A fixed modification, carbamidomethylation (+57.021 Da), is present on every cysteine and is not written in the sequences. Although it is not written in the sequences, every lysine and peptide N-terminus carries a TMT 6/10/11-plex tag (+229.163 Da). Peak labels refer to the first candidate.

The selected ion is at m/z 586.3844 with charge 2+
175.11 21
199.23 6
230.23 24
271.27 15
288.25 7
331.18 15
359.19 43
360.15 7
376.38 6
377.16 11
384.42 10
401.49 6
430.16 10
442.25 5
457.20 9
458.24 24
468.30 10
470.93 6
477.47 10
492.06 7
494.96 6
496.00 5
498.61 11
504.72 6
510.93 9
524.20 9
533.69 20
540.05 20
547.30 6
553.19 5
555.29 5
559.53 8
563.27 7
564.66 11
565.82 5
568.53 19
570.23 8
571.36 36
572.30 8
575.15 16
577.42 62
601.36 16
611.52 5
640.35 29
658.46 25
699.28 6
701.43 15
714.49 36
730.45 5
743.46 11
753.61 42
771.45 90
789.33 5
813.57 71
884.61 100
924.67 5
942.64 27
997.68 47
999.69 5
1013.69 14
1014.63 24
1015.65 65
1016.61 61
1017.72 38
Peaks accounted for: 175.11 is y1+ | 271.27 is y2-NH3+ | 288.25 is y2+ | 331.18 is a1+ | 359.19 is b1+ | 360.15 is b1+ 13C | 430.16 is a2+ | 458.24 is b2+ | 571.36 is b3+ | 572.30 is b3+ 13C | 577.42 is prec-H2O++ | 601.36 is y5+ | 640.35 is b4-H2O+ | 658.46 is b4+ | 714.49 is y6+ | 743.46 is a5+ | 771.45 is b5+ | 813.57 is y7+ | 884.61 is b6+ | 997.68 is b7+
Best candidate: EVLSLLLR
Assignment confidence: 99%
Alternative assignments: nothing close
Elemental formula: C51[13C]4H99N12[15N]O14
Mass error: +0.3 ppm
Matched intensity: 53%
Backbone bonds with an ion: 7 of 7
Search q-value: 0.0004
Residues the ladder does not order: none

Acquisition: Source organism: Paratrimastix pyriformis. Sample conditions: material: cells; tmt channels: differential centrifugation subcellular fractions (LOPIT). Proteins were cut into peptides with trypsin. Data were collected with CID fragmentation on Orbitrap Fusion. Expect fragment mass errors of up to 0.5 m/z.